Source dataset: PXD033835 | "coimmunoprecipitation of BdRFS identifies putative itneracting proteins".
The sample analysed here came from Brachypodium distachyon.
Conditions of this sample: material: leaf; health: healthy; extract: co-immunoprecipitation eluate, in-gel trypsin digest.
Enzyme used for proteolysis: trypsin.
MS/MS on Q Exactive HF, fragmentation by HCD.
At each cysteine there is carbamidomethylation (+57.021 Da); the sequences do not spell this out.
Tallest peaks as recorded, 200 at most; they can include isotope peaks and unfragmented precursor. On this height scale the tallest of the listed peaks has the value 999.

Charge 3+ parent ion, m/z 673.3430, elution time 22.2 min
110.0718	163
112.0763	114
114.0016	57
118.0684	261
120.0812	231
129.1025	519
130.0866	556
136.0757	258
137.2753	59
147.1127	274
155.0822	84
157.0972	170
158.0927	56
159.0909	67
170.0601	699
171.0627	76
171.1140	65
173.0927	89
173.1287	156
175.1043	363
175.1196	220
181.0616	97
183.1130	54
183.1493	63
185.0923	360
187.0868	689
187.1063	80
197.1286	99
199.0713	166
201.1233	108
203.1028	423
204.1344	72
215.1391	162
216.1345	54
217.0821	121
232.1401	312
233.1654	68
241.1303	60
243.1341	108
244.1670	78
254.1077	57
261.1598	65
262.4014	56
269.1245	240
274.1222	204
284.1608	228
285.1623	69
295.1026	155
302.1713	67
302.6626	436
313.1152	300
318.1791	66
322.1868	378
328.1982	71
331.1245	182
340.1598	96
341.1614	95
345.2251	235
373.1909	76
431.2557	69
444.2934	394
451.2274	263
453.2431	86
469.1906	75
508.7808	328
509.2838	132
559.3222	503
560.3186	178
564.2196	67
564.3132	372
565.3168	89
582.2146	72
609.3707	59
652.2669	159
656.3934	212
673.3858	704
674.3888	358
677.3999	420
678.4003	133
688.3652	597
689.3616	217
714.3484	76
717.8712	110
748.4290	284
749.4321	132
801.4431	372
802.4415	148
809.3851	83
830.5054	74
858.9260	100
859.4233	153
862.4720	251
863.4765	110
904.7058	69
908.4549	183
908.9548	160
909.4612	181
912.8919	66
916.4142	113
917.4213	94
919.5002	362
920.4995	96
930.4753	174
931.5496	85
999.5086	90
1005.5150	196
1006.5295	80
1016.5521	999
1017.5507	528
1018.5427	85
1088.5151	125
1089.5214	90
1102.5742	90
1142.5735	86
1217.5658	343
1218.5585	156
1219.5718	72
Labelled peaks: y(1) +R = 175.1196; y(2) +G = 232.1401; y(3) +L = 345.2251; y(4) +V = 444.2934; y(5) +D = 559.3222; y(6) +E = 688.3652; y(7) +L = 801.4431; y(8) +E = 930.4753; y(10) +TA = 1102.5742; y(14)^2 = 809.3851; y(15)^2 +V = 858.9260; y(16)^2 +V = 908.4549; b(2) +TT = 203.1028; b(3) +V = 302.1713; b(10) = 1088.5151; b(11) +E = 1217.5658; y(1)-17 = 158.0927; y(3)-17 = 328.1982; b(2)-18 = 185.0923; b(3)-18 = 284.1608; a(2) = 175.1043; b(3)-18 isotope = 285.1623; y(7) isotope = 802.4415; y(15)^2 isotope = 859.4233; y(16)^2 isotope = 908.9548; y(16)^2 2nd isotope = 909.4612; b(10) isotope = 1089.5214; b(11) isotope = 1218.5585; b(11) 2nd isotope = 1219.5718
Assignment: TTVVDREDTAELEDVLGR
How sure: 99%
Could also be: n/a
Modifications: none
Formula: C83H140N24O34
Matched intensity: 28%
Bonds covered: 12 of 17
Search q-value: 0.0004
Protein: Glycosyltransferase (LOC100826193, I1GZD7)
Location: 331-348
Residues whose order the peaks leave open: D5-D8, T9-A10